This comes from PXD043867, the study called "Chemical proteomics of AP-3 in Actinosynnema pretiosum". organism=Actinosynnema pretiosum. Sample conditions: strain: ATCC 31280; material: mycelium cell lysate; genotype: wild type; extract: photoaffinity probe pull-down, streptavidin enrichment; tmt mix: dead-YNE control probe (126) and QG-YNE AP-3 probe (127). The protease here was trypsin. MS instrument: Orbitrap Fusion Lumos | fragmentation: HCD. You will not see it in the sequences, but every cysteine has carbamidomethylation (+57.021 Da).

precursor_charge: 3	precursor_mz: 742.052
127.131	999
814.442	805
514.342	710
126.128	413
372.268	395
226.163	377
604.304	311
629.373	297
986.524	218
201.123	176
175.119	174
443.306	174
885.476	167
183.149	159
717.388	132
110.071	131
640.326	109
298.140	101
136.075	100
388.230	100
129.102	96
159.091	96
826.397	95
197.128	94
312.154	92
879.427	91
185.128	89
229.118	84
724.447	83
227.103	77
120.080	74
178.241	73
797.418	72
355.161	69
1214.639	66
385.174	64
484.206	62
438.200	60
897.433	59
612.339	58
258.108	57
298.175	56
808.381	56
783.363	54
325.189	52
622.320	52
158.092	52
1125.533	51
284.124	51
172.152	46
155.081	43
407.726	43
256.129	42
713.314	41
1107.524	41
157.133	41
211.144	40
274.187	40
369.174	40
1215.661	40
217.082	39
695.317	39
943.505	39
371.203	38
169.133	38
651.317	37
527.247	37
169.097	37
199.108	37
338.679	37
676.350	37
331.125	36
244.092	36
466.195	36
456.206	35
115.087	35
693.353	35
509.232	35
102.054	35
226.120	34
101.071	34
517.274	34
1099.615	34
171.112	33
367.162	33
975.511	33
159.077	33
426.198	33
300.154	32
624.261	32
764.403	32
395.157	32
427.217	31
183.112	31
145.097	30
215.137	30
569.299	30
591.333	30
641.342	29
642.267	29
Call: LATGPEAADAIDITAPISENVR
Conf.: almost certain
PTMs: none
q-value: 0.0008
Organism: Actinosynnema pretiosum
Fragment assignments: 814.442 is y7, 604.304 is y5, 986.524 is y9, 175.119 is y1, 885.476 is y8, 717.388 is y6, 640.326 is b7, 298.140 is internal PEA, 388.230 is y3, 826.397 is b9, 879.427 is b10-H2O, 185.128 is b2, 797.418 is y7-NH3, 355.161 is internal GPEA, 1214.639 is y11, 385.174 is internal TGPE, 484.206 is internal PEAAD, 897.433 is b10, 612.339 is a7, 258.108 is internal AAD, 298.175 is internal PIS, 808.381 is b9-H2O, 325.189 is b4-H2O, 622.320 is b7-H2O, 158.092 is y1-NH3, 1125.533 is b12, 284.124 is internal GPE, 407.726 is y7^2+, 256.129 is internal TGP, 1107.524 is b12-H2O, 157.133 is a2, 274.187 is y2, 369.174 is internal PEAA, 371.203 is y3-NH3, 331.125 is internal SEN, 693.353 is b8-H2O, 102.054 is immonium E, 517.274 is y4, 1099.615 is y10, 300.154 is internal DAI, 427.217 is internal PISE, 569.299 is b6